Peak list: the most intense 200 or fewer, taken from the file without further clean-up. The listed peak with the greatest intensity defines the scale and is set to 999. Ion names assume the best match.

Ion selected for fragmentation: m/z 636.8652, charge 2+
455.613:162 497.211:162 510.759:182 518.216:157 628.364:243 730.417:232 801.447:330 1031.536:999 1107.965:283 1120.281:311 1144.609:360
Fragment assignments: [(730.417, "y6"), (801.447, "y7"), (1031.536, "y9"), (1144.609, "y10")]
Top candidate: KLTEAVEVIDR
Assignment confidence: 90%
Molecular formula: C55H97N15O19; Calculated monoisotopic mass: 1271.7085 Da; Precursor mass error: +5.8 ppm; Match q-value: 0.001; Observed mass: 1271.716 Da; Residues the ladder does not order: T3-E4, V6-R11

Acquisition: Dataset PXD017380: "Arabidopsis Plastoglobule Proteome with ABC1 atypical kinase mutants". Sample organism: Arabidopsis thaliana. Sample conditions: strain: Col-0; time: 2.5 weeks growth; medium: soil, 16 hour photoperiod. Protease used: trypsin. Run on Q Exactive.